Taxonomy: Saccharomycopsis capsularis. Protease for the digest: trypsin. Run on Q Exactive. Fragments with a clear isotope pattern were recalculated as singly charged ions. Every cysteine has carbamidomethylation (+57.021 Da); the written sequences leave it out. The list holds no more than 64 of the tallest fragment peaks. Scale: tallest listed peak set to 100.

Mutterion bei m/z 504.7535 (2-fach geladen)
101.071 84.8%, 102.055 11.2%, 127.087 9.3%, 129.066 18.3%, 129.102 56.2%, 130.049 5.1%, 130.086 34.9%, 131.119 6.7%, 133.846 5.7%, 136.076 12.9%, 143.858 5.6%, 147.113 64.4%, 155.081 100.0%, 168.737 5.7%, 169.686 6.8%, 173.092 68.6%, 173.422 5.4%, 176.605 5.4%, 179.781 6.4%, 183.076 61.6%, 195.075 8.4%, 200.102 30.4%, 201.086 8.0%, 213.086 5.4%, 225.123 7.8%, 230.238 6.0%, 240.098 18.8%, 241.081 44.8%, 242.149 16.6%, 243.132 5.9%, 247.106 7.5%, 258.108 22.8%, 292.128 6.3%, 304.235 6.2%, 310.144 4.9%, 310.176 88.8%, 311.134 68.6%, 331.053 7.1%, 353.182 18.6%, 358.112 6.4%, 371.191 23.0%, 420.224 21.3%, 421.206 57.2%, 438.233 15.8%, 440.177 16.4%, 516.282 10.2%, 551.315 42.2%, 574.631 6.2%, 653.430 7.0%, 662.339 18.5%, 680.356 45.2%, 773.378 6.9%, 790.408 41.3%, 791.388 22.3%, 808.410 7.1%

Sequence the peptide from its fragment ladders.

With m/z 504.7535 and charge 2+, the precursor has a neutral mass of 1007.492 Da.

y-ion ladder, read starting at the C-terminus, from H2O plus a proton (19.018):
y1 147.113: +128.095 = K
y2 310.176: +163.063 = Y
y3 438.233: +128.057 = Q
y4 551.315: +113.082 = L/I
y5 680.356: +129.041 = E
y6 808.410: +128.054 = Q
Remainder from the last y ion to MH+: 200.09 = a gap that could be A + E

Combined: {200.09}QELQYK. These steps give only the mass of each gap. I and L are not distinguished.

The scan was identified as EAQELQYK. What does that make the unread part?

The gap of 200.09 is EA, calculated 200.080.
The whole peptide comes to 1007.492 Da, against 1007.492 measured.

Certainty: 99%
Peak labels: y_2 at 310.176; immonium Q at 101.071; a_2 at 173.092; b_3-H2O at 311.134; y_1 at 147.113; b_2-H2O at 183.076; y_3-NH3 at 421.206; y_1-H2O at 129.102; y_5 at 680.356; y_4 at 551.315; y_6-H2O at 790.408; y_1-NH3 at 130.086; int AQ at 200.102; int QEL at 371.191; int QE at 258.108; y_6-NH3 at 791.388; y_3-H2O at 420.224; int QE-H2O at 240.098; int QEL-H2O at 353.182; y_5-H2O at 662.339; int LQ at 242.149; b_4-H2O at 440.177; y_3 at 438.233; immonium Y at 136.076; a_1 at 102.055; b_2 at 201.086; int EL-H2O at 225.123; y_6 at 808.410; int QY at 292.128; int EL at 243.132